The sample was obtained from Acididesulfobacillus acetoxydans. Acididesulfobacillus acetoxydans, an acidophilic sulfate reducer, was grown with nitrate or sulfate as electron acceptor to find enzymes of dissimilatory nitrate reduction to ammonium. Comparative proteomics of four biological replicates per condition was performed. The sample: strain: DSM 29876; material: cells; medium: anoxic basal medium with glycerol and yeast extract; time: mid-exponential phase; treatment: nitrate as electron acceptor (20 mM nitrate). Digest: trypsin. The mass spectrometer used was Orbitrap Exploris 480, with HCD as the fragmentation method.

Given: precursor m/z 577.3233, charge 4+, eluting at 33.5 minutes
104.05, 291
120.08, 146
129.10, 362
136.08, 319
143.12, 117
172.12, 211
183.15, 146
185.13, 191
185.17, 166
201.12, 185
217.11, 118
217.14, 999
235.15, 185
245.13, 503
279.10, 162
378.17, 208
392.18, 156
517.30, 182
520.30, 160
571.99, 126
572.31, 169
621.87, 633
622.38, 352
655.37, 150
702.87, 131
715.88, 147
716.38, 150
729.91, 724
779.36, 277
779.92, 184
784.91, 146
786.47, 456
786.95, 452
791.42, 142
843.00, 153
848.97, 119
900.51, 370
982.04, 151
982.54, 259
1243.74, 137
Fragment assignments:
  217.14 a2
  729.91 y13 2+
  621.87 y11 2+
  245.13 b2
  900.51 y16 2+
  129.10 y1-H2O
  136.08 immonium Y
  104.05 immonium M
  982.54 y17 2+ isotope
  378.17 int. VYD
  185.13 int. LA
  201.12 int. IS
  517.30 y5
  279.10 int. YD
  392.18 int. YDI
  843.00 y15 2+
  982.04 y17 2+
  791.42 y7
Interpretation: MLVYDIISEPIKIHHLAEGK
Reliability: 0.90
Mods: none | Calculated mass: 2305.2504 Da | Precursor error: +5.9 ppm | Matched intensity: 59% | Backbone bonds with an ion: 8 of 19 | Observed mass: 2305.264 Da